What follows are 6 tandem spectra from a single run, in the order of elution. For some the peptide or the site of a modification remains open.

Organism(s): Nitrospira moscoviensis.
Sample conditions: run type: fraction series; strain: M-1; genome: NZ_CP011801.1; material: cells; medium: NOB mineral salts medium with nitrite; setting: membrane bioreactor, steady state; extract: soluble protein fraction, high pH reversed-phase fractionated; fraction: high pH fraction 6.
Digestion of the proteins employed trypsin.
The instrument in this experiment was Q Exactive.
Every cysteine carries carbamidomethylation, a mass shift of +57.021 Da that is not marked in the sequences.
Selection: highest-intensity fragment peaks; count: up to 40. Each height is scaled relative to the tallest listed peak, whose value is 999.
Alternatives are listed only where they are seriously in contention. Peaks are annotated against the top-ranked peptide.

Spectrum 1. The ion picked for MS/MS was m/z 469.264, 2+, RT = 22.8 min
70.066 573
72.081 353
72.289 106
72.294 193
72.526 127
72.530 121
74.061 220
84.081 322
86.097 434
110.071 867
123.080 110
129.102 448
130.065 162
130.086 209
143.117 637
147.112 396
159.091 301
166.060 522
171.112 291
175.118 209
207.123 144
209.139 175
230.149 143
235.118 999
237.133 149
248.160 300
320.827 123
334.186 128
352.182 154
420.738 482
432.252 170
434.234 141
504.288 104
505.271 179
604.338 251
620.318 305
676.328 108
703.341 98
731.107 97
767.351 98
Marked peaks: -
Putative IDs: none found
Observed mass: 936.513 Da

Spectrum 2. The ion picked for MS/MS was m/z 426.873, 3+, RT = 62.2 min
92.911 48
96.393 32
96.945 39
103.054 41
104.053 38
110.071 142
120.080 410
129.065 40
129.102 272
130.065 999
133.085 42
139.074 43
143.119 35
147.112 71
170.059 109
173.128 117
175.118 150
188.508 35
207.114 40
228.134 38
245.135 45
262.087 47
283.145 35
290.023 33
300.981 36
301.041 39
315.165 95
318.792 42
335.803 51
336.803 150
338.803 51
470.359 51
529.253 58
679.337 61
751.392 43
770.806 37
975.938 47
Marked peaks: -
Putative IDs: unassigned
Observed mass: 1277.597 Da

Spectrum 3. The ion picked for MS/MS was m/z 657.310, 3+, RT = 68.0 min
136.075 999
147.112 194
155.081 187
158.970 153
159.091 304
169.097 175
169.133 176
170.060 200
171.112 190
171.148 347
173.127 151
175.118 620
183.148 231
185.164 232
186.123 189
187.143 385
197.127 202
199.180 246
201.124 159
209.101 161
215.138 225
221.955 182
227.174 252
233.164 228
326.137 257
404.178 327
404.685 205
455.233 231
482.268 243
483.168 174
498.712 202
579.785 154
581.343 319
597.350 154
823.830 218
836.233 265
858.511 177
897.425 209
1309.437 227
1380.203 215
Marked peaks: -
Putative IDs: no peptide assigned
Observed mass: 1968.908 Da

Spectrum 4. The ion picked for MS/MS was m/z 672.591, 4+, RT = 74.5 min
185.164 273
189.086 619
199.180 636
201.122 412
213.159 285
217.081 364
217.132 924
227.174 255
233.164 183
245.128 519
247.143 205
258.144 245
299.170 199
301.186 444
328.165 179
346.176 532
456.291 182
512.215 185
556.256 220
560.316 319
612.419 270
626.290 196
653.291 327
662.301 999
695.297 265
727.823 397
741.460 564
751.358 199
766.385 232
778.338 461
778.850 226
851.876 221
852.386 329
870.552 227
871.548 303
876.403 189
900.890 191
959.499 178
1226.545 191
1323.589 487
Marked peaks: -
Putative IDs: no confident match
Observed mass: 2686.335 Da

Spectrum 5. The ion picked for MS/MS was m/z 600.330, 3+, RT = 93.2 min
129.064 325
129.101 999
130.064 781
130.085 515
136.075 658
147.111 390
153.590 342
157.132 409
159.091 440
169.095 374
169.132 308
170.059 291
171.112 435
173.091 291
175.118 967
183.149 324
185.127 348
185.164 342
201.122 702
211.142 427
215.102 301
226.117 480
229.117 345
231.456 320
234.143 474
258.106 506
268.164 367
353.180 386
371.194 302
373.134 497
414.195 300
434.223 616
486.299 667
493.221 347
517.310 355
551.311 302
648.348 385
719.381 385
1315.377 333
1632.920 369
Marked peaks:
129.101	y1-H2O
434.223	y4
130.085	y1-NH3
373.134	internal-DEQ
234.143	y2
147.111	y1
648.348	y6
719.381	y7
551.311	y11 2+
215.102	b2
173.091	y3-H2O 2+
Putative IDs:
- VDEQLLPTALATIAESK: probable
Formula: C79H135N19O28
Theoretical neutral mass: 1797.9724 Da
Observed mass: 1797.968 Da

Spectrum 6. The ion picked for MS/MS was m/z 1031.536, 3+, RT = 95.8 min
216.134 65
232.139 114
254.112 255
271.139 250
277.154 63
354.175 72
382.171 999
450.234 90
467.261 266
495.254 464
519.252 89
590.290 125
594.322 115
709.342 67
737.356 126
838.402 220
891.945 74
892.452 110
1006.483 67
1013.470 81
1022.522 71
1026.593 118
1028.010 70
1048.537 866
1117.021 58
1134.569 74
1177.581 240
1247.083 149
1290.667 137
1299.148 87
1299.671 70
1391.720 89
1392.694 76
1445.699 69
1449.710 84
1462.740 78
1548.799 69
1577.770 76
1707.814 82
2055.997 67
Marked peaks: -
Putative IDs: unidentified
Observed mass: 3091.586 Da